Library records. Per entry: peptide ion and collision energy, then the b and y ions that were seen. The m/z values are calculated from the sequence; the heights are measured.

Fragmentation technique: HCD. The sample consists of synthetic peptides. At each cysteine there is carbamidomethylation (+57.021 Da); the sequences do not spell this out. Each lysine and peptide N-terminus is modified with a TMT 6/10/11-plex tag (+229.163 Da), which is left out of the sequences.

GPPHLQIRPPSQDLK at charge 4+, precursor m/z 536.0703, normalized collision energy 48
287.192:100 <b1>
309.682:12 <b4++>
366.224:2 <b5++>
366.726:1 <y4++>
376.276:12 <y1>
384.244:36 <b2>
430.253:5 <b6++>
458.769:1 <y6++>
481.297:3 <b3>
489.360:11 <y2>
507.295:4 <y7++>
604.387:4 <y3>
618.356:6 <b4>
641.888:2 <y9++>
705.917:3 <y10++>
732.445:1 <y4>
762.459:3 <y11++>
819.477:2 <y5>
916.530:2 <y6>
1013.583:4 <y7>

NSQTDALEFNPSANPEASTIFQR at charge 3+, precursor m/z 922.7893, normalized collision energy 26
175.119:4 <y1>
450.246:12 <y3>
524.775:15 <y9++>
559.304:4 <b3>
563.330:5 <y4>
581.796:2 <y10++>
660.351:4 <b4>
664.378:6 <y5>
709.357:49 <y13++>
751.410:15 <y6>
766.379:7 <y14++>
775.378:13 <b5>
822.447:12 <y7>
839.913:2 <y15++>
846.415:44 <b6>
951.489:8 <y8>
959.500:36 <b7>
1048.542:100 <y9>
1088.542:55 <b8>
1162.585:33 <y10>
1233.622:18 <y11>
1235.611:31 <b9>
1320.654:9 <y12>
1349.653:62 <b10>
1417.707:56 <y13>
1531.750:11 <y14>
1533.738:3 <b12>
1604.775:5 <b13>
1678.818:3 <y15>
1718.818:6 <b14>

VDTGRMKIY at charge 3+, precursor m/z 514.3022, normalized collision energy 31
182.081:6 <y1>
295.165:2 <y2>
329.239:3 <b1>
379.722:7 <b5++>
444.266:61 <b2>
498.797:2 <y6++>
545.313:5 <b3>
549.321:100 <y7++>
602.335:6 <b4>
606.834:8 <y8++>
652.423:8 <y3>
783.464:14 <y4>
1212.661:1 <y8>